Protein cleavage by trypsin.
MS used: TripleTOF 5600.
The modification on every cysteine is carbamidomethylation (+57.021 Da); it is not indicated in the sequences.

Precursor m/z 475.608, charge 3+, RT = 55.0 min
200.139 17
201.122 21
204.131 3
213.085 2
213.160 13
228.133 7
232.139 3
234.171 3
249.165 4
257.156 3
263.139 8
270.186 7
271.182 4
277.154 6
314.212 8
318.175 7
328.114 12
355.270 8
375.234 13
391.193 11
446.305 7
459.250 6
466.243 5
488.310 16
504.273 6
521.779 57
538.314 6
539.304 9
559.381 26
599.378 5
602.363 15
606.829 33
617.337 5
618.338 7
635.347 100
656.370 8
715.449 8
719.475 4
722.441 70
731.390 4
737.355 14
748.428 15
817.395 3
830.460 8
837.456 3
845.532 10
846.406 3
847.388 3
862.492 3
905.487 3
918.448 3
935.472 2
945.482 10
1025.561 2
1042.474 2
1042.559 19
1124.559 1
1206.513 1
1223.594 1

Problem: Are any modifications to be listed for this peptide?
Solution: None.

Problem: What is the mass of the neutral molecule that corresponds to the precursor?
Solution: In daltons, 1423.802, from (m/z − 1.00728) × 3.

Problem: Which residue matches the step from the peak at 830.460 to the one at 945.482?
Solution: Spacing 115.022 -> aspartate (D), residue mass 115.027.

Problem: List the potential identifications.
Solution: LVGIPDDIIEKGR
Chance of being right: 99%

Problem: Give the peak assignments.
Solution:
232.14	y(2)
602.36	y(5)
715.45	y(6)
830.46	y(7)
945.48	y(8)
1042.56	y(9)
521.78	y(9)++
606.83	y(11)++
656.37	y(12)++
213.16	b(2)
270.19	b(3)
617.34	b(12)-NH3++
328.11	internal-PDD

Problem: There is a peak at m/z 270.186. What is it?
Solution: m/z 270.186 is labelled b(3), which refers to the first 3 residues (LVG), charge 1+.

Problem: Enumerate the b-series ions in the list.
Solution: b2 and b3.